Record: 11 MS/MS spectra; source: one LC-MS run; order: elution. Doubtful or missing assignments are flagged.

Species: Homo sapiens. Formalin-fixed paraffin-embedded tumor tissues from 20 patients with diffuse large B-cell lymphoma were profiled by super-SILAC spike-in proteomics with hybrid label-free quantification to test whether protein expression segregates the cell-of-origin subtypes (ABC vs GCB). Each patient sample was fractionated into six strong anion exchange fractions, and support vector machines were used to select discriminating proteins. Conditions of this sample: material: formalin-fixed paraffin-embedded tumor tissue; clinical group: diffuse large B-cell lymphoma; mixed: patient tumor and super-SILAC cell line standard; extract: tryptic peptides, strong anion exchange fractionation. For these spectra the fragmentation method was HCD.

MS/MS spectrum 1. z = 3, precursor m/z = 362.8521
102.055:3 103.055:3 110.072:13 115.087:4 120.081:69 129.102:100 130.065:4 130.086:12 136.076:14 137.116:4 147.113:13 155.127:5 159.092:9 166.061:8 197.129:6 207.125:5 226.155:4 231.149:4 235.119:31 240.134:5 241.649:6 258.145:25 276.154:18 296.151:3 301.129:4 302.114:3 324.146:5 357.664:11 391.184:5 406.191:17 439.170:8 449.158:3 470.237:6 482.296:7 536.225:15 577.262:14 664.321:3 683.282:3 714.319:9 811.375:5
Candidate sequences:
- FKPHWDEK (99%)
Intensity explained: 78%
Cleavages seen: 6 of 7
Species: Homo sapiens
Ions assigned: Imm-E (102.055), Imm-H (110.072), Imm-F (120.081), y1-H2O (129.102), y1-NH3 (130.086), y1 (147.113), Imm-W (159.092), int. PH-CO (207.125), int. KP (226.155), int. PH (235.119), y2-H2O (258.145), y2 (276.154), int. HW-CO (296.151), int. WD (302.114), int. HW (324.146), y5^2 (357.664), y3 (391.184), int. HWD (439.170), y7^2 (470.237), int. PHWD (536.225), y4 (577.262), y5 (714.319)

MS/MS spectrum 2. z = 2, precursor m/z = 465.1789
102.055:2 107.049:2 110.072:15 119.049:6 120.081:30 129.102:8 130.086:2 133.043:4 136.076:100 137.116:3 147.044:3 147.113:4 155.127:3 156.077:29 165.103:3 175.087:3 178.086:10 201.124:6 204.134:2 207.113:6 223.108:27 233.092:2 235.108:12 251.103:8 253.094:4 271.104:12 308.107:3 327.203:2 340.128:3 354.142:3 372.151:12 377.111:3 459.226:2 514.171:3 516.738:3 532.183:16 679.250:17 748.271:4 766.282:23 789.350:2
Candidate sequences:
- YSFC(cam)TDH (99%)
Intensity explained: 83%
Cleavages seen: 6 of 6
Species: Homo sapiens
Ions assigned: Imm-H (110.072), Imm-F (120.081), Imm-C(cam) (133.043), Imm-Y (136.076), y1 (156.077), int. SF-CO (207.113), a2 (223.108), b2-H2O (233.092), int. SF (235.108), b2 (251.103), y2-H2O (253.094), y2 (271.104), int. FC(cam) (308.107), y5^2 (340.128), y3-H2O (354.142), y3 (372.151), int. C(cam)TD (377.111), y4-H2O (514.171), y4 (532.183), y5 (679.250), y6-H2O (748.271), y6 (766.282)

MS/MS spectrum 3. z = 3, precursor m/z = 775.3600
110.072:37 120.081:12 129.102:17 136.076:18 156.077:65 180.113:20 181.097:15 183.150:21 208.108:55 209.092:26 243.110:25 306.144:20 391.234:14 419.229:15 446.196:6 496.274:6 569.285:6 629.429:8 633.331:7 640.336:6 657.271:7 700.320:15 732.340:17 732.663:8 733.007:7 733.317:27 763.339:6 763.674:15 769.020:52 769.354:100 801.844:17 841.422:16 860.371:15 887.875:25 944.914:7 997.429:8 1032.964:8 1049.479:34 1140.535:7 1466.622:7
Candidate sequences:
- QPPLLGDHPAEYGGPHGGYHSH via the M+1 peak (80%)
- Q(deam)PPLLGDHPAEYGGPHGGYHSH (10%)
The extra dalton could be deamidation or an isotope peak.
Species: Homo sapiens
Ions assigned (best match): Imm-H (110.072), Imm-Y (136.076), y1 (156.077), b2-H2O (208.108), b2-NH3 (209.092), y2 (243.110), b3-NH3 (306.144), b4-NH3 (419.229), y8^2 (446.196), int. PLLGD (496.274), b11-H2O^2 (569.285), int. PLLGDH (633.331), y6 (657.271), y21^3 (732.340), y14^2 (733.317), prec-H2O^3 (769.020), prec-NH3^3 (769.354), y15^2 (801.844), b8-NH3 (841.422), y17^2 (887.875), y20^2 (1049.479)

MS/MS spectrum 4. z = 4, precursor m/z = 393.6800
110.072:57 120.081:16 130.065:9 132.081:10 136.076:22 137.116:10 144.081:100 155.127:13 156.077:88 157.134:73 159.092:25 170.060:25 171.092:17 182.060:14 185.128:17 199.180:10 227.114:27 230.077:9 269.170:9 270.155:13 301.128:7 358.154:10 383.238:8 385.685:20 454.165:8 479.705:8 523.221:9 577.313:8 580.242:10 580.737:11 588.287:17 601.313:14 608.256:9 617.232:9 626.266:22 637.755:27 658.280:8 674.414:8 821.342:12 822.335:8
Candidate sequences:
- ALLN(deam)NSHYYHMAH (55%)
- ALLNN(deam)SHYYHMAH (35%)
Same sequence; the site is what is uncertain.
Species: Homo sapiens
Ions assigned (best match): Imm-H (110.072), Imm-Y (136.076), y1 (156.077), a2 (157.134), b2 (185.128), y2 (227.114), int. N(deam)N (230.077), int. HY (301.128), y3 (358.154), y7^2 (479.705), y8^2 (523.221), y9^2 (580.242), y10^2 (637.755), y5 (658.280), y6 (821.342)

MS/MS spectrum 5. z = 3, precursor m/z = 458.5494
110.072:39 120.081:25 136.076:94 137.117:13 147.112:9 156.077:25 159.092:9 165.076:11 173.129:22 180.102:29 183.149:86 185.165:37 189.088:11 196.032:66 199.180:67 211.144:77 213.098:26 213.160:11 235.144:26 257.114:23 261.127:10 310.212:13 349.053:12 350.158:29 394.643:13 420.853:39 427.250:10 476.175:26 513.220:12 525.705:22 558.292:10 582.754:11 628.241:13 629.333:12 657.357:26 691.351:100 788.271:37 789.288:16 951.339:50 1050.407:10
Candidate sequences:
- LPLVYC(cam)DYHGH (99%)
Intensity explained: 58%
Cleavages seen: 10 of 10
Species: Homo sapiens
Ions assigned: Imm-H (110.072), Imm-Y (136.076), y1 (156.077), a2 (183.149), int. LV-CO (185.165), b2 (211.144), y2 (213.098), int. LV (213.160), y4^2 (257.114), int. PLV (310.212), y3 (350.158), y6^2 (394.643), y10^3 (420.853), y7^2 (476.175), y4 (513.220), y8^2 (525.705), y5 (628.241), y6 (788.271), y7 (951.339), y8 (1050.407)

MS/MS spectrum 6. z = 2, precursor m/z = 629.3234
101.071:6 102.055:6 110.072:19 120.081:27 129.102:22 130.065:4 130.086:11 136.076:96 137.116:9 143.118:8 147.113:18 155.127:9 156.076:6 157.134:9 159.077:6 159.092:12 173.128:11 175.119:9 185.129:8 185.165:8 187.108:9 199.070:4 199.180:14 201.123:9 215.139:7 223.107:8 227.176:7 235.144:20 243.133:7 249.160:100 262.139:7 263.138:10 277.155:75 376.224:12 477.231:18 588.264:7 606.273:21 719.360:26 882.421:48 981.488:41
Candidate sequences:
- LYVYIESQDK (99%)
Intensity explained: 74%
Cleavages seen: 7 of 9
Species: Homo sapiens
Ions assigned: Imm-Q (101.071), Imm-E (102.055), y1-H2O (129.102), y1-NH3 (130.086), Imm-Y (136.076), y1 (147.113), int. IE-CO (215.139), int. YV-CO (235.144), int. IE (243.133), a2 (249.160), y2 (262.139), int. YV (263.138), b2 (277.155), b3 (376.224), y4 (477.231), y5-H2O (588.264), y5 (606.273), y6 (719.360), y7 (882.421), y8 (981.488)

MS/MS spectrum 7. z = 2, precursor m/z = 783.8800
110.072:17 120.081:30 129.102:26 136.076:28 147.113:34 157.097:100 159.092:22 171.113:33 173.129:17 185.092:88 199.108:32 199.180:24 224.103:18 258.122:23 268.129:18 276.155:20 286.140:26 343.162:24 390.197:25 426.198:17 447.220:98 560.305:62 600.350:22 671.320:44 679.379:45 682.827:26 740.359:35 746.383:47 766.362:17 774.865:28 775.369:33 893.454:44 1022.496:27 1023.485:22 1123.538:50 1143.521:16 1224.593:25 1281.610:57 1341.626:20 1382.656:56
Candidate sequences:
- SPTGTTEFWLGNEK (99%)
Intensity explained: 78%
Cleavages seen: 13 of 13
Species: Homo sapiens
Ions assigned: Imm-F (120.081), y1-H2O (129.102), y1 (147.113), a2 (157.097), Imm-W (159.092), int. LG (171.113), b2 (185.092), int. PT (199.108), b3-H2O (268.129), y2 (276.155), b3 (286.140), b4 (343.162), y3 (390.197), b5-H2O (426.198), y4 (447.220), y5 (560.305), y12-H2O^2 (682.827), y13^2 (740.359), y6 (746.383), prec-H2O^2 (774.865), prec-NH3^2 (775.369), y7 (893.454), y8 (1022.496), y9 (1123.538), y10 (1224.593), y11 (1281.610), y12 (1382.656)

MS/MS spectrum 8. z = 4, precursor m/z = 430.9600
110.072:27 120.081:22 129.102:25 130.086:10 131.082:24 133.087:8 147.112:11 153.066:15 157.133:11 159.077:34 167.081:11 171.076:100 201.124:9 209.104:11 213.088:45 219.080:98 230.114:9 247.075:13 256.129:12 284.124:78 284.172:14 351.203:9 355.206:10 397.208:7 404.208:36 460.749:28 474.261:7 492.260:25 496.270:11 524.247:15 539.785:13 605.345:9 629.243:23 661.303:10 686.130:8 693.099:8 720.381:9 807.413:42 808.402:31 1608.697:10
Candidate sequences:
- DMPN(deam)ALSALSDLHAHK (80%)
- DMPNALSALSDLHAHK via the M+1 peak (10%)
The extra dalton could be deamidation or an isotope peak.
Species: Homo sapiens
Ions assigned (best match): Imm-H (110.072), y1-H2O (129.102), y1-NH3 (130.086), y1 (147.112), a2 (219.080), b2 (247.075), int. PN(deam)A (284.124), y2 (284.172), y3 (355.206), int. PN(deam)AL (397.208), y7^2 (404.208), y8^2 (460.749), y4 (492.260), y9^2 (496.270), y10^2 (539.785), y5 (605.345), y6 (720.381), y7 (807.413)

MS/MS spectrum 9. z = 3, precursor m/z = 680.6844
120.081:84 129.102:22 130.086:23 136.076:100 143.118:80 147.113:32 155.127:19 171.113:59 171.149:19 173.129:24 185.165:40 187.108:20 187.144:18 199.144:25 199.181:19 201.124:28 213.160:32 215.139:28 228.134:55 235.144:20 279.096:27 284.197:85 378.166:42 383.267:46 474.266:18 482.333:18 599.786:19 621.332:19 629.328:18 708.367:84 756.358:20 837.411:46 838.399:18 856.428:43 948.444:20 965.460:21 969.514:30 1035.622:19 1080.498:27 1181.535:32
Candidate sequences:
- GIIVVYDVTDQESFNNVK (99%)
Intensity explained: 75%
Cleavages seen: 12 of 17
Species: Homo sapiens
Ions assigned: Imm-F (120.081), y1-H2O (129.102), y1-NH3 (130.086), Imm-Y (136.076), a2 (143.118), y1 (147.113), b2 (171.113), int. VV-CO (171.149), int. VT-CO (173.129), int. IV-CO (185.165), int. VV (199.144), int. VT (201.124), int. IV (213.160), int. YD (279.096), b3 (284.197), int. VYD (378.166), b4 (383.267), y4 (474.266), b5 (482.333), y5 (621.332), y6 (708.367), y7 (837.411), y8-NH3 (948.444), y8 (965.460), y9 (1080.498), y10 (1181.535)

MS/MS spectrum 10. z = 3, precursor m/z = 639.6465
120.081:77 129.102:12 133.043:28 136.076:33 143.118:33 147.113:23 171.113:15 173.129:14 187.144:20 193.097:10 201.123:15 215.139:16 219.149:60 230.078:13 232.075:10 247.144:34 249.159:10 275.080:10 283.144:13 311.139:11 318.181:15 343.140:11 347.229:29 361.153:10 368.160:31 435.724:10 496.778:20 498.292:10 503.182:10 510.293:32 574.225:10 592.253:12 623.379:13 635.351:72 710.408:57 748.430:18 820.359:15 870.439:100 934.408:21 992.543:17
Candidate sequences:
- FVAC(cam)GGLDNIC(cam)SIYSLK (99%)
Intensity explained: 71%
Cleavages seen: 11 of 16
Species: Homo sapiens
Ions assigned: Imm-F (120.081), y1-H2O (129.102), Imm-C(cam) (133.043), Imm-Y (136.076), int. VA-CO (143.118), y1 (147.113), int. VA (171.113), int. SI-CO (173.129), int. SI (201.123), a2 (219.149), int. DN (230.078), int. AC(cam) (232.075), b2 (247.144), int. C(cam)GG (275.080), b3 (318.181), y3 (347.229), int. IC(cam)S (361.153), y7^2 (435.724), y4 (510.293), b6 (592.253), y5 (623.379), y6 (710.408), b8 (820.359), y7 (870.439), b9 (934.408)

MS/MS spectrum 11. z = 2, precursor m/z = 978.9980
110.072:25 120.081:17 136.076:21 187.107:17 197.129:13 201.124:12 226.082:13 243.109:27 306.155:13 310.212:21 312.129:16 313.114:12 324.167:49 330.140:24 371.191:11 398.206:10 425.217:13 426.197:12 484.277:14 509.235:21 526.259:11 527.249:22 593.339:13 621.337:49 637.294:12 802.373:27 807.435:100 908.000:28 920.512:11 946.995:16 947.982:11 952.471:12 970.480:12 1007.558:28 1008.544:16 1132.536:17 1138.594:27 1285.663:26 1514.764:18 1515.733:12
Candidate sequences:
- QNSLTQFMSIPSSVIHPA (99%)
Intensity explained: 75%
Cleavages seen: 10 of 17
Species: Homo sapiens
Ions assigned: Imm-H (110.072), Imm-F (120.081), y2 (187.107), int. SL (201.124), b2-NH3 (226.082), b2 (243.109), y3-H2O (306.155), b3-H2O (312.129), b3-NH3 (313.114), y3 (324.167), b3 (330.140), int. PSSV (371.191), b4-H2O (425.217), b4-NH3 (426.197), int. PSSVI (484.277), b5-H2O (526.259), b5-NH3 (527.249), int. PSSVIH (621.337), b7-NH3 (802.373), y8 (807.435), y9 (920.512), prec-NH3^2 (970.480), y10 (1007.558), b10-H2O (1132.536), y11 (1138.594), y12 (1285.663), y14 (1514.764)